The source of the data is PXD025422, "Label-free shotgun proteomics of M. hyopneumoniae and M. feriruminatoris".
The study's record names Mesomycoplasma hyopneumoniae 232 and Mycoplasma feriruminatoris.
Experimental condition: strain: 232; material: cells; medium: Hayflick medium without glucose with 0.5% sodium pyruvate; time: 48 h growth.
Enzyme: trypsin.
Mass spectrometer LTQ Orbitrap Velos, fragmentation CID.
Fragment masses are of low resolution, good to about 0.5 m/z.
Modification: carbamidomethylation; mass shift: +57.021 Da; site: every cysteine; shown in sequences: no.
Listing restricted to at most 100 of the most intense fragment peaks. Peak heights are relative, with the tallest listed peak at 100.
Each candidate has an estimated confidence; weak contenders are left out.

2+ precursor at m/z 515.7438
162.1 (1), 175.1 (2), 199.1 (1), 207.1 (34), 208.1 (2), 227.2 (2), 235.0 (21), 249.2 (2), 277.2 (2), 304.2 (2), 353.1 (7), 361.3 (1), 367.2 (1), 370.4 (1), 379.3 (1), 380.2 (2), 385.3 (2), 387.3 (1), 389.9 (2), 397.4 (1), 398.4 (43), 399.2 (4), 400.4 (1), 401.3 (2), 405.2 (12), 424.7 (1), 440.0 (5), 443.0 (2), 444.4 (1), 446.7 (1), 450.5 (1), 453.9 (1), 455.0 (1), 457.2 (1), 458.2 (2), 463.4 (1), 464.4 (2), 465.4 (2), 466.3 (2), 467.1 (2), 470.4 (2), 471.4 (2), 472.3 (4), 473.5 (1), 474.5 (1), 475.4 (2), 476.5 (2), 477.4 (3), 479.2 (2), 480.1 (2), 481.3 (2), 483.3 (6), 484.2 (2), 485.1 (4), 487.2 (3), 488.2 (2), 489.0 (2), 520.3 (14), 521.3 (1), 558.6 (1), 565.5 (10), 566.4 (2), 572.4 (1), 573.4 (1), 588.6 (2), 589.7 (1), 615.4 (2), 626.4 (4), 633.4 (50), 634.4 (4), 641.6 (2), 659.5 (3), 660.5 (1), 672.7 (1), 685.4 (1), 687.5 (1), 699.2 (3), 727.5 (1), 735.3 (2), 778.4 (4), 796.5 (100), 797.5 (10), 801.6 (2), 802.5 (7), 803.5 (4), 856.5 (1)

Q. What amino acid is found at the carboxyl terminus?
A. R, arginine.

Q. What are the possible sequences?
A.
* SFYLDTER (99%)

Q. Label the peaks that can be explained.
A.
| m/z | ion |
|---|---|
| 796.5 | y(6) |
| 633.4 | y(5) |
| 398.4 | b(3) |
| 207.1 | a(2) |
| 235.0 | b(2) |
| 520.3 | y(4) |
| 405.2 | y(3) |
| 797.5 | y(6) 13C |
| 483.3 | a(4) |
| 778.4 | y(6)-H2O |
| 634.4 | y(5) 13C |
| 472.3 | y(7)²⁺ |
| 626.4 | b(5) |
| 399.2 | b(3) 13C |
| 175.1 | y(1) |
| 380.2 | b(3)-H2O |
| 615.4 | y(5)-H2O |
| 521.3 | y(4) 13C |

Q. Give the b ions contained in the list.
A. b2, b3 and b5.

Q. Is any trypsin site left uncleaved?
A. The peptide contains none.

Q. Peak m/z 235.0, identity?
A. It is b(2) at m/z 235.0: the first 2 residues (SF), charge 1+.

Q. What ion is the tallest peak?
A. It is y(6) at m/z 796.5: the last 6 residues (YLDTER), charge 1+.